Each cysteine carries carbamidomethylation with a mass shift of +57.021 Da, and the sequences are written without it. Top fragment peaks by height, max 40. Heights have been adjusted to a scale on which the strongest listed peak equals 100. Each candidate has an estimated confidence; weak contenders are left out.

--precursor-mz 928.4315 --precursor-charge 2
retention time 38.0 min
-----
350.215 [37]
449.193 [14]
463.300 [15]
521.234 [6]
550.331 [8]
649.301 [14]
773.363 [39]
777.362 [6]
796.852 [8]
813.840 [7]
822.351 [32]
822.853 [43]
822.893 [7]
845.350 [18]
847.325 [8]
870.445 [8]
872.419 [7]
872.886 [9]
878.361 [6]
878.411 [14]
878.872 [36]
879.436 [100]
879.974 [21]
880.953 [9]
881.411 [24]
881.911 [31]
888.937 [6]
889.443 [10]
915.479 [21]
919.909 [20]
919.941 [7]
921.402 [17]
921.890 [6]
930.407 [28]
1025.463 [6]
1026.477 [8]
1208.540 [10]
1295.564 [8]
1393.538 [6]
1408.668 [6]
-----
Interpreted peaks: y3 +NCR at 449.193 | y5 +TV at 649.301 | y6 +Q at 777.362 | y7 +T at 878.411 | y8 +F at 1025.463 | y11 +SNS[Phospho] at 1393.538 | y13++ +HL at 822.351 | b3 +IVH at 350.215 | b4 +L at 463.300 | b5 +S at 550.331 | y10-H3PO4 at 1208.540 | y11-H3PO4 at 1295.564 | y12-H3PO4 at 1408.668 | y13-H3PO4++ at 773.363 | y13-NH3++ at 813.840 | y14-H3PO4++ at 822.893 | precursor-H3PO4++ at 879.436 | precursor-NH3++ at 919.909 | y13++ iso1 at 822.853
Possible sequences: {"IVHLSNS[Phospho]FTQTVNCR": "95%"}
Molecular formula: C75H123N24O27PS; Theoretical neutral mass: 1854.8448 Da; Error: +2.0 ppm; Protein match: Phosphatidylinositol 4-kinase type 2-beta (PI4K2B, Q8TCG2); Taxon: Homo sapiens; Observed mass: 1854.848 Da; Stretches of unproven order: I1-V2, N6-S7, T11-V12, N13-R15

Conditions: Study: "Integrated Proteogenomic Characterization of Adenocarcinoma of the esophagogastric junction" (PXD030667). The sample analysed here came from Homo sapiens. Peptides were generated by digestion with trypsin. Data were collected on autoflex.